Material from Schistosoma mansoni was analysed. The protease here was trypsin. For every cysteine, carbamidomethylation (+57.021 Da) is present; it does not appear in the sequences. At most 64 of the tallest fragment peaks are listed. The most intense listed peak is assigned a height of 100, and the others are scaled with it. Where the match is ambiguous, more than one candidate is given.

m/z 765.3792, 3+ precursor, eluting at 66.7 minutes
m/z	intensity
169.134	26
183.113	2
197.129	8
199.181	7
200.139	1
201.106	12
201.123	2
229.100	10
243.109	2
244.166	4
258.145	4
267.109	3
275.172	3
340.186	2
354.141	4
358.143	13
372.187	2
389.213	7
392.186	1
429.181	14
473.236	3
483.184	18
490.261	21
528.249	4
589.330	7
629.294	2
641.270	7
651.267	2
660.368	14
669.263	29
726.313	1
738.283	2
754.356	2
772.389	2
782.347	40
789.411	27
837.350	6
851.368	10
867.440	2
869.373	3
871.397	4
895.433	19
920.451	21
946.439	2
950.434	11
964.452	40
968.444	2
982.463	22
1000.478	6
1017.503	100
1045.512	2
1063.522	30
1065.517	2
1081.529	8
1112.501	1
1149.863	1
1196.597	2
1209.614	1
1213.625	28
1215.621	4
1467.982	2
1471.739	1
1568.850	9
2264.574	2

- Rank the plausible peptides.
  TDHEWILSVPVPMEAVTNQK
Probability: 0.90
Competing matches: -

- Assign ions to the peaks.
  275.172 y2 +QK
389.213 y3 +N
490.261 y4 +T
589.330 y5 +V
660.368 y6 +A
789.411 y7 +E
920.451 y8 +M
1017.503 y9 +P
1213.625 y11 +PV
354.141 b3 +TDH
483.184 b4 +E
669.263 b5 +W
782.347 b6 +I
895.433 b7 +L
982.463 b8 +S
1081.529 b9 +V
258.145 y2-NH3
372.187 y3-NH3
473.236 y4-NH3
772.389 y7-NH3
1000.478 y9-NH3
1196.597 y11-NH3
964.452 b8-H2O
1063.522 b9-H2O
1065.517 b19-H2O^2
641.270 a5
754.356 a6
867.440 a7
169.134 VP-CO internal
183.113 LS-H2O internal
197.129 VP internal
201.106 PM-CO internal
201.123 LS internal
229.100 PM internal
243.109 NQ internal
267.109 HE internal
358.143 PME internal
429.181 PMEA internal
528.249 PMEAV internal
629.294 PMEAVT internal

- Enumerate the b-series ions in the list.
  b3, b4, b5, b6, b7, b8 and b9.